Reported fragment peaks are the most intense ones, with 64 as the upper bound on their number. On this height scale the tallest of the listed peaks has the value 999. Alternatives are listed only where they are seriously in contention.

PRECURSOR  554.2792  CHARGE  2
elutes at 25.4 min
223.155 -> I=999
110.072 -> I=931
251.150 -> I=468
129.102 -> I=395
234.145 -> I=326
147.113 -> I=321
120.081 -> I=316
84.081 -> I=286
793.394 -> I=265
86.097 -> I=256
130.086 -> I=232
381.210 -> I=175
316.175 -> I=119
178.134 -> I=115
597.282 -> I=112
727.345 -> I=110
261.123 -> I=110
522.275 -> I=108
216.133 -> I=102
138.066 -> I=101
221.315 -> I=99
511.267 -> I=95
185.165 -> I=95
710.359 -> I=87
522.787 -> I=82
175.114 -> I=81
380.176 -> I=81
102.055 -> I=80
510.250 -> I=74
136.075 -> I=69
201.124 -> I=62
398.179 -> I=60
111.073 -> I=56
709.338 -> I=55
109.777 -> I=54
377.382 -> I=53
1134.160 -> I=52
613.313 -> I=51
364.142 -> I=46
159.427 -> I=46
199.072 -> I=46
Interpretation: HIM(+15.99)LSEFSK [99%]
Error: +0.7 ppm
Explained intensity: 81%
Organism: Streptococcus pneumoniae
Residues the ladder does not order: H1-I2
Peak labels: 147.113 [y1], 234.145 [y2], 381.210 [y3], 510.250 [y4], 597.282 [y5], 710.359 [y6], 251.150 [b2], 398.179 [b3], 511.267 [b4], 727.345 [b6], 129.102 [y1-H2O], 130.086 [y1-NH3], 216.133 [y2-H2O], 380.176 [b3-H2O], 709.338 [b6-H2O], 223.155 [a2], 522.275 [precursor-CH4SO 2+], 201.124 [internal LS], 261.123 [internal IM(+15.99)], 84.081 [K-NH3 immonium], 86.097 [L/I immonium], 102.055 [E immonium], 110.072 [H immonium], 120.081 [F immonium], 111.073 [H immonium 13C]

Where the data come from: The study's record names Streptococcus pneumoniae TIGR4 and Streptococcus pneumoniae D39. Conditions of this sample: strain: TIGR4; genotype: wild type; material: cell lysate; extract: size-exclusion fractions 4-5, >10 kDa, SDS-PAGE band. Digest: trypsin. Instrument used: Q Exactive HF.